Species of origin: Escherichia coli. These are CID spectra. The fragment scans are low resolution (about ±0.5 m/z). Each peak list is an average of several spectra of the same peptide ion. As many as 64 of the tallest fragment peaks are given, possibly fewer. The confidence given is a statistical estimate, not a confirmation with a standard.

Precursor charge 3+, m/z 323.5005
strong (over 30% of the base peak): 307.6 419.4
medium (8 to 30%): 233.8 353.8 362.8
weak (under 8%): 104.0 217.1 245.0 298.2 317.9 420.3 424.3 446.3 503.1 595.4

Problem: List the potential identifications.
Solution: MLEEYRK
Chance of being right: 99%

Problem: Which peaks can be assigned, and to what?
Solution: a2 = 217.1; y3++ = 233.8; b2 = 245.0; y5-H2O++ = 353.8; y5++ = 362.8; y6++ = 419.4; b4 = 503.1

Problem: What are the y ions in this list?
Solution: y3, y5 and y6.

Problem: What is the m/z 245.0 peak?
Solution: m/z 245.0 is assigned as b2, that is, the first 2 residues (ML), charge 1+.

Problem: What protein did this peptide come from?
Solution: Aconitate hydratase B (acnB, P36683), residues 1 to 7.